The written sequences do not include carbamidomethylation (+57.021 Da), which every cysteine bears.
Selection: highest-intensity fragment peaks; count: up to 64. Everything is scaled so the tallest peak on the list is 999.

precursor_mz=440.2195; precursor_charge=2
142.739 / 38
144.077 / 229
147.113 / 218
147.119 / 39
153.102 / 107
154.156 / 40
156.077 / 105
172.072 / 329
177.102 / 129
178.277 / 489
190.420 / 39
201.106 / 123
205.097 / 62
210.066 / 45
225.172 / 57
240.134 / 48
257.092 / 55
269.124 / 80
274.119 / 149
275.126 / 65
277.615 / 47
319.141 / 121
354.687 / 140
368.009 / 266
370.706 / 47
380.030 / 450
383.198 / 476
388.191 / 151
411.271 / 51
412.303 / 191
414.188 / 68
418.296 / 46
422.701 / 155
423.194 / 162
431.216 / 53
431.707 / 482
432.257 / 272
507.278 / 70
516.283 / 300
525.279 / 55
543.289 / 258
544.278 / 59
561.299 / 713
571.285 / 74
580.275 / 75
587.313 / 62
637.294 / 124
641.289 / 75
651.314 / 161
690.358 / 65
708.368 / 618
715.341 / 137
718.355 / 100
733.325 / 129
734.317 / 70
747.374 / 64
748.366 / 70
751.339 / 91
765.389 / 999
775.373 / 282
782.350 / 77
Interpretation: NGFEREK (high, 98%)
Mods: none; Monoisotopic mass: 878.4246 Da; Precursor mass error: -0.2 ppm; Explained intensity: 53%; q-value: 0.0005; Taxon: Homo sapiens; Observed mass: 878.424 Da; Residues the ladder does not order: R5-E6
Ions assigned:
- 147.113: y1
- 432.257: y3
- 561.299: y4
- 708.368: y5
- 354.687: y5++
- 765.389: y6
- 383.198: y6++
- 172.072: b2
- 319.141: b3
- 733.325: b6
- 543.289: y4-H2O
- 544.278: y4-NH3
- 690.358: y5-H2O
- 747.374: y6-H2O
- 748.366: y6-NH3
- 144.077: a2
- 431.216: precursor-H2O++
- 431.707: precursor-NH3++
- 177.102: int(GF-CO)
- 205.097: int(GF)

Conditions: Organisms in this study: Homo sapiens and Mus musculus. The sample: genotype: JMJD5 wild type. Cleavage enzyme: trypsin. The mass spectrometer used was Orbitrap Fusion Lumos, with HCD as the fragmentation method.